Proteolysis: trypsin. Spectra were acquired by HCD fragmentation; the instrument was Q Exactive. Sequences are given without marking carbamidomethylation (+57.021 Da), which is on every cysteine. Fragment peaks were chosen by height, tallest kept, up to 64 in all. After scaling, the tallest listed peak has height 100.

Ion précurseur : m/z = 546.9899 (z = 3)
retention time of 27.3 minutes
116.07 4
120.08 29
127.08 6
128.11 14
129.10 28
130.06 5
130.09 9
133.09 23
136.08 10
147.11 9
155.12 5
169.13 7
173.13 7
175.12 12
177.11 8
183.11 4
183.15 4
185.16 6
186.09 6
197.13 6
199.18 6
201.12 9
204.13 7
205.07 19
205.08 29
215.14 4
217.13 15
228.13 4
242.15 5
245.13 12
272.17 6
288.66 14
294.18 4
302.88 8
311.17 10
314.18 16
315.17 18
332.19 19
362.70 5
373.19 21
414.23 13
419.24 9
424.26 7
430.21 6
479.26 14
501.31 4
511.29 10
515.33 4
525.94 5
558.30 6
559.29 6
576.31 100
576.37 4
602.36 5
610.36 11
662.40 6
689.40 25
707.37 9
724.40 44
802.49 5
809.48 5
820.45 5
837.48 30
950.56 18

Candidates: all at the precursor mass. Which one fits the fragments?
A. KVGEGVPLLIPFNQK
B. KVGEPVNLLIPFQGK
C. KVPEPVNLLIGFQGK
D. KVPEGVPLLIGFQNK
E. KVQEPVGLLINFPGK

B

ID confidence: 99%
Identified fragments: Imm-F 120.08, y1-H2O 129.10, y1-NH3 130.09, y1 147.11, internal-PV-CO 169.13, internal-QG 186.09, internal-PV 197.13, y2 204.13, internal-PF-CO 217.13, internal-NL 228.13, internal-PF 245.13, y5++ 288.66, internal-PVN 311.17, y3-H2O 314.18, y3-NH3 315.17, y3 332.19, b7++ 362.70, internal-PFQ 373.19, b4 414.23, b8++ 419.24, internal-PVNL 424.26, internal-PFQG 430.21, y4 479.26, b5 511.29, y5-NH3 559.29, y5 576.31, y6 689.40, b7-NH3 707.37, b7 724.40, y7 802.49, b8-NH3 820.45, b8 837.48, b9 950.56